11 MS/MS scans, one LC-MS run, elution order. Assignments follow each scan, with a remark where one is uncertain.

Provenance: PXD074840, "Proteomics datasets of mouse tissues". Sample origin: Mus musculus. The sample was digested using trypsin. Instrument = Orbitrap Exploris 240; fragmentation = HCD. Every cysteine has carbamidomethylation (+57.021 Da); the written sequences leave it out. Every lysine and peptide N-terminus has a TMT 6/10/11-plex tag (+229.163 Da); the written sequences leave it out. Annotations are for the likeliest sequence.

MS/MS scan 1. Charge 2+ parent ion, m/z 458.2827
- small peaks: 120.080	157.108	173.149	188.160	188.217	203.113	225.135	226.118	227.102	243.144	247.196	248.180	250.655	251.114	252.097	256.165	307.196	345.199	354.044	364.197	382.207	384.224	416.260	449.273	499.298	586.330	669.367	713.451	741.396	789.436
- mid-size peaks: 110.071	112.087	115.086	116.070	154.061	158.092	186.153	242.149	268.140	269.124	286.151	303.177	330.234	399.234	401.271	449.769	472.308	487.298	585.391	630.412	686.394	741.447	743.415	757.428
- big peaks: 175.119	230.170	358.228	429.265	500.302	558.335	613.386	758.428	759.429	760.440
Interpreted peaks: y1 at 175.119; y4 at 416.260; y5 at 487.298; y6 at 558.335; b1 at 358.228; b2 at 429.265; b3 at 500.302; b6 at 741.447; y1-H2O at 157.108; y1-NH3 at 158.092; y4-NH3 at 399.234; a1 at 330.234; a2 at 401.271; a3 at 472.308; a6 at 713.451; precursor-H2O 2+ at 449.273; precursor-NH3 2+ at 449.769; int(AAV) at 242.149; imm. R-NH3 at 112.087; intact tag at 230.170
Putative peptide: QAAVAAR (confidence 25%); alternatively anything else (confidence 75%)

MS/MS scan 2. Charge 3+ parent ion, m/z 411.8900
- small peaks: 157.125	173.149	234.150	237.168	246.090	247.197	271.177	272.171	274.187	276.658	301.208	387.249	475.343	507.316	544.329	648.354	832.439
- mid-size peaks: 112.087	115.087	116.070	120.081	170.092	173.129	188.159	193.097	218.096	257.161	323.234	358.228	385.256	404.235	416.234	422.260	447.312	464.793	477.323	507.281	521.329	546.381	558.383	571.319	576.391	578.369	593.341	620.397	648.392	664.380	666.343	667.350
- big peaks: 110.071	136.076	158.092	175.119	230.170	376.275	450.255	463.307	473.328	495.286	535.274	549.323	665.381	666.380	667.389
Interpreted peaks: none made
Putative peptide: none found

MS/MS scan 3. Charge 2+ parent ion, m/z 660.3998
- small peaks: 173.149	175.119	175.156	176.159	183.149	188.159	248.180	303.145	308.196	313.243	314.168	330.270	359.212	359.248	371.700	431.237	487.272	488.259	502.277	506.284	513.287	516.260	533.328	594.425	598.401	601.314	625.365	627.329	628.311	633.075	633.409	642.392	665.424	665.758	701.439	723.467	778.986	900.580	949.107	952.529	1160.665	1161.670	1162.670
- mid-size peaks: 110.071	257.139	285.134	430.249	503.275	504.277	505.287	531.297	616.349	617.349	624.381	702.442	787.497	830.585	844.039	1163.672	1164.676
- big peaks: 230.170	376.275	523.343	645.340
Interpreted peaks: none made
Putative peptide: unassigned

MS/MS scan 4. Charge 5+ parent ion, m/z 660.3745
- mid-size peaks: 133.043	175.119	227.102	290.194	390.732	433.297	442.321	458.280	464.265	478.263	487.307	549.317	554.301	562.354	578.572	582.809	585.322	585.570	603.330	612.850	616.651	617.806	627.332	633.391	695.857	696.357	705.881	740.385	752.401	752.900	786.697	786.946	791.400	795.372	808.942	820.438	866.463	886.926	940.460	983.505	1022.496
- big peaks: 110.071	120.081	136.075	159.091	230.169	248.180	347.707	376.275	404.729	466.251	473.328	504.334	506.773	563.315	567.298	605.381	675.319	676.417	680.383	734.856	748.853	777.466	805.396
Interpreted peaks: none made
Putative peptide: unidentified

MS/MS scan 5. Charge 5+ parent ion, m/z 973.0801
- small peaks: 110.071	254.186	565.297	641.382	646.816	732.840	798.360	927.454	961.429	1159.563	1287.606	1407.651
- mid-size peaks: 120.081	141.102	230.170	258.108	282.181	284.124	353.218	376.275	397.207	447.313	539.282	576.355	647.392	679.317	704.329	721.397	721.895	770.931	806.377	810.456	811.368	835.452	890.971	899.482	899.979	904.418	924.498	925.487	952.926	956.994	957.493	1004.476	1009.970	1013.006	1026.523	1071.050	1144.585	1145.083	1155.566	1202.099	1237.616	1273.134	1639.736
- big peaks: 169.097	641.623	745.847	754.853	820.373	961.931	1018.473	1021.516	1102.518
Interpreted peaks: y1 at 376.275; y2 at 447.313; y3 at 576.355; y4 at 647.392; y5 at 810.456; y6 at 924.498; y7 2+ at 641.382; y8 2+ at 721.397; y9 2+ at 770.931; y10 2+ at 835.452; y11 2+ at 899.482; y12 2+ at 956.994; y13 2+ at 1021.516; y14 2+ at 1071.050; y15 2+ at 1144.585; y16 2+ at 1202.099; y17 2+ at 1237.616; y18 2+ at 1273.134; b6 at 927.454; b7 at 1026.523; b8 at 1155.566; b9 2+ at 646.816; b10 at 1407.651; b10 2+ at 704.329; b11 2+ at 754.853; b12 at 1639.736; b12 2+ at 820.373; b14 2+ at 904.418; b15 2+ at 961.931; b15 3+ at 641.623; b16 2+ at 1018.473; b16 3+ at 679.317; b18 2+ at 1102.518; b22 2+ at 1287.606; y11-NH3 2+ at 890.971; y13-NH3 2+ at 1013.006; b11-H2O 2+ at 745.847; b12-H2O 2+ at 811.368; b15-H2O 2+ at 952.926; int(PA-CO) at 141.102; int(PA) at 169.097; int(QE) at 258.108; int(LPA) at 282.181; int(PAD) at 284.124; int(PAIA) at 353.218; int(PADL) at 397.207; int(PAIAAD) at 539.282; int(PADLPA) at 565.297; imm. H at 110.071; imm. F at 120.081; intact tag at 230.170; y8 2+ M+1 at 721.895; y11 2+ M+1 at 899.979; y12 2+ M+1 at 957.493; y15 2+ M+1 at 1145.083
Putative peptide: AHCLSEVEHDTMPADLPAIAADFVEDQEVCKNYAEAK (confidence 99%)

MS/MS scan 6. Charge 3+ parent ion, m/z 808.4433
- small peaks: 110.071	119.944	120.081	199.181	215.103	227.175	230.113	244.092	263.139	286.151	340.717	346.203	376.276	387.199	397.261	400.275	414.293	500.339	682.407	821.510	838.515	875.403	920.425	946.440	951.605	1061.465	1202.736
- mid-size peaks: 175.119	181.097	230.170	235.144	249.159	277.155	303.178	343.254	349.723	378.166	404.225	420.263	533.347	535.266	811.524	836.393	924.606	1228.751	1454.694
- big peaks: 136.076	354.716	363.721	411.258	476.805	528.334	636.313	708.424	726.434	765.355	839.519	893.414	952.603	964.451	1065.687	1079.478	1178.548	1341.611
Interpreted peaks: none made
Putative peptide: unidentified

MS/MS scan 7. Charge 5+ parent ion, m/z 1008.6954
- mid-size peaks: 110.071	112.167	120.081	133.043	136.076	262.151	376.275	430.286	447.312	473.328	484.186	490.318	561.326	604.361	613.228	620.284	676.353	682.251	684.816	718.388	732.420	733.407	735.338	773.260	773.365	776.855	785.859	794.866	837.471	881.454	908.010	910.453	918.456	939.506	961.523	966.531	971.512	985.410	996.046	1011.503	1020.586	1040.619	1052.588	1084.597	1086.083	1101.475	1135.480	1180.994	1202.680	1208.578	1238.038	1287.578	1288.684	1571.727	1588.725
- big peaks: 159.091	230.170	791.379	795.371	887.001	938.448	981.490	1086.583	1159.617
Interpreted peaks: y1 at 376.275; y2 at 447.312; y7 at 1011.503; y13 2+ at 971.512; y15 2+ at 1084.597; b8 2+ at 620.284; b11 at 1588.725; b11 2+ at 794.866; b17 2+ at 1180.994; y2-NH3 at 430.286; y13-CH4SO 2+ at 939.506; y15-CH4SO 2+ at 1052.588; b9-H2O 2+ at 684.816; b10-H2O 2+ at 735.338; b11-H2O 2+ at 785.859; int(PPCE) at 484.186; int(PPCEE) at 613.228; int(PPCEEC) at 773.260; imm. H at 110.071; imm. F at 120.081; imm. C(cam) at 133.043; imm. Y at 136.076; imm. W at 159.091; intact tag at 230.170; b11 2+ M+1 at 795.371
Putative peptide: DYWTYHGSFTTPPCEECIVWLLLKEPM[+15.9949]TVSSDQM[+15.9949]AK (confidence 60%); alternatively anything else (confidence 40%)

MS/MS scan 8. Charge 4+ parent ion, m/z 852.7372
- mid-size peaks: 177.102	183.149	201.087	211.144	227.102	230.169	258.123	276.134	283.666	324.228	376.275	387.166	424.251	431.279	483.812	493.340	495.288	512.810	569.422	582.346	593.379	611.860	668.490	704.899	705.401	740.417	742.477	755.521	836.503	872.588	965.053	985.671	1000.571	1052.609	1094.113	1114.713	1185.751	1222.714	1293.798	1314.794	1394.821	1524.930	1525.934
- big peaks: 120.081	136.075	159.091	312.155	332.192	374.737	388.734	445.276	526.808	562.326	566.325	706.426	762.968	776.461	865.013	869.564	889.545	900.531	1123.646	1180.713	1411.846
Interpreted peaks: y1 at 376.275; y5 at 872.588; y6 at 985.671; y6 2+ at 493.340; y7 at 1114.713; y8 at 1185.751; y8 2+ at 593.379; y9 at 1314.794; y10 at 1411.846; y10 2+ at 706.426; y11 at 1524.930; y11 2+ at 762.968; y12 2+ at 836.503; y13 2+ at 865.013; y14 2+ at 900.531; y15 2+ at 965.053; y16 2+ at 1000.571; b2 at 424.251; b3 at 495.288; b4 at 566.325; b4 2+ at 283.666; b5 2+ at 332.192; b6 at 776.461; b6 2+ at 388.734; b7 at 889.545; b7 2+ at 445.276; b8 at 1052.609; b8 2+ at 526.808; b9 at 1123.646; b9 2+ at 562.326; b10 at 1222.714; b10 2+ at 611.860; b11 2+ at 704.899; b12 2+ at 740.417; y4-NH3 at 742.477; y10-NH3 at 1394.821; int(PI-CO) at 183.149; int(AE) at 201.087; int(PI) at 211.144; int(PE) at 227.102; int(WA) at 258.123; int(AGF) at 276.134; int(PIL) at 324.228; int(WAE) at 387.166; imm. F at 120.081; imm. Y at 136.075; imm. W at 159.091; intact tag at 230.169; b11 2+ M+1 at 705.401; y11 M+1 at 1525.934
Putative peptide: GHAAPILYAVWAEAGFLPEAELLNLRK (confidence 99%)

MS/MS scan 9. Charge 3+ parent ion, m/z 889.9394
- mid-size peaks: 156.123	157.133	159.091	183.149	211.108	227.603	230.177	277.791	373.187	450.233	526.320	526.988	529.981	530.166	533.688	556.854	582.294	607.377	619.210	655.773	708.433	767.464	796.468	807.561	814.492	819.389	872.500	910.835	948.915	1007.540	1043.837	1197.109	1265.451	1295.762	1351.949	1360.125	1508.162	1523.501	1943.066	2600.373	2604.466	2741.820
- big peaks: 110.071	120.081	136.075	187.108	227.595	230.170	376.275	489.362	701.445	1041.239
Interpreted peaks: none made
Putative peptide: not identified

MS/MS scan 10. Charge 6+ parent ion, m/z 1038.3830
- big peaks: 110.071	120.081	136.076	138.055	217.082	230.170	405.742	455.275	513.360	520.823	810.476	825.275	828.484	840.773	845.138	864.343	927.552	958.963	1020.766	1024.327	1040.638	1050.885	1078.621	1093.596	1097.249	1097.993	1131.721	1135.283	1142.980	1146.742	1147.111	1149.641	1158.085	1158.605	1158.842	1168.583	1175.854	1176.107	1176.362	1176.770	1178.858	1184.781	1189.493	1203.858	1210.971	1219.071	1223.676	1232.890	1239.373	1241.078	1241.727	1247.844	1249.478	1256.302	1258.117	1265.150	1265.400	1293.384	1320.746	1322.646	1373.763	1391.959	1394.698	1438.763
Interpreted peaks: none made
Putative peptide: unknown

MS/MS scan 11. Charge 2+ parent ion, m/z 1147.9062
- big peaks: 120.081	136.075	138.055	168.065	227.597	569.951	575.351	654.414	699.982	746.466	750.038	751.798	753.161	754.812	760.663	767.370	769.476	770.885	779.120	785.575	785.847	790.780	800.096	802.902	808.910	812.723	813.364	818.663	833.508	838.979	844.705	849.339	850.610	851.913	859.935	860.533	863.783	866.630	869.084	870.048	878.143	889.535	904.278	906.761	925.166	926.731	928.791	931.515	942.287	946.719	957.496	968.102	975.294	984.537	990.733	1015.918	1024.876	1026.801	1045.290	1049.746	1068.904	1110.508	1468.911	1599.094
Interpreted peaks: none made
Putative peptide: unidentified